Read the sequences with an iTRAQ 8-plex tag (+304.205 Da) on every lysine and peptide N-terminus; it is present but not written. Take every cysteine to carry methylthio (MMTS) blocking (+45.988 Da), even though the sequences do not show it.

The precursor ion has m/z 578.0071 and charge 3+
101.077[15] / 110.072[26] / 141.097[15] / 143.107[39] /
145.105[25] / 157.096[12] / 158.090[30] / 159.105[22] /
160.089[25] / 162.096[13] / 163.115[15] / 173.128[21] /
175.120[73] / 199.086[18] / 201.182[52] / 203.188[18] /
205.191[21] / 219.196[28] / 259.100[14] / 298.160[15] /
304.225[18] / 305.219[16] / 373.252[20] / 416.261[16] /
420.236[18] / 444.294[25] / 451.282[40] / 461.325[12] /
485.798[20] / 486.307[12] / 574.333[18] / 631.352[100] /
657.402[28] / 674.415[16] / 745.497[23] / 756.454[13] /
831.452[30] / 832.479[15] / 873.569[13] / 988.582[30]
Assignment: RVGGVQSLGGTGALR (99%)
Modified residues: only the fixed ones
Chemical formula: C66[13C]7H130N25[15N]O22
Error: -3.7 ppm
Backbone bonds with an ion: 7 of 14
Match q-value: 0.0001
Peaks accounted for: [(158.09, "y1-17"), (175.12, "y1"), (416.26, "y4"), (451.28, "b6^2"), (485.80, "b7-18^2"), (574.33, "y6"), (631.35, "y7"), (657.40, "b4-17"), (674.42, "b4"), (756.45, "b5-17"), (988.58, "b7")]

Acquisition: Sample origin: Homo sapiens. Sample conditions: strain: Calu-3; material: cells. Peptides were produced with trypsin as the protease. Acquisition was done on TripleTOF 5600.